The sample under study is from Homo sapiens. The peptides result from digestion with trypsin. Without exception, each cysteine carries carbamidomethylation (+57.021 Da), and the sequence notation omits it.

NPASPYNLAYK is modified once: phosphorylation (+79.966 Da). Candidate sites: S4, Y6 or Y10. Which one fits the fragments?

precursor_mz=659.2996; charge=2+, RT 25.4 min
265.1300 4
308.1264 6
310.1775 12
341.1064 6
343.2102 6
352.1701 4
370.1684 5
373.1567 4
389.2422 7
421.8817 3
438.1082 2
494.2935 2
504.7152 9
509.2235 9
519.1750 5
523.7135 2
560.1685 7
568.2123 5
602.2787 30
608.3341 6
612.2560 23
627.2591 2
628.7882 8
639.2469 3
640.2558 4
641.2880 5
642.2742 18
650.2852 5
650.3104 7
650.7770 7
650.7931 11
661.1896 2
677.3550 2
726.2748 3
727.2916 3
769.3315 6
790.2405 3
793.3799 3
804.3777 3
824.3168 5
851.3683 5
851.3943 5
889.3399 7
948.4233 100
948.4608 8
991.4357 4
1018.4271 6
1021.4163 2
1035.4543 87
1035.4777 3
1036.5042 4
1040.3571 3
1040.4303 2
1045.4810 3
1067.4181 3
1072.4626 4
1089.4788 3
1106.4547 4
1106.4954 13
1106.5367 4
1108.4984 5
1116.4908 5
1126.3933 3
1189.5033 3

The assignment to Y6 agrees with b4 at 370.1684, y6 at 851.3683 and y7 at 948.4233, while the assignment to S4 does not. What is seen for y2 at 310.1775, y4 at 494.2935 and y5 at 608.3341 fits Y6 and does not fit Y10. Y6 is the modified position, so the peptide reads NPASPY(ph)NLAYK.

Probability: 99%
Ion assignments: 948.4233 y7; 1035.4543 y8; 602.2787 y10++; 1106.4954 y9; 310.1775 y2; 509.2235 y8-H2O++; 650.7770 precursor-NH3++; 608.3341 y5; 1018.4271 y8-NH3; 650.2852 precursor-H2O++; 568.2123 int PY(ph)NL; 851.3683 y6; 370.1684 b4; 265.1300 b3-H2O; 1089.4788 y9-NH3; 494.2935 y4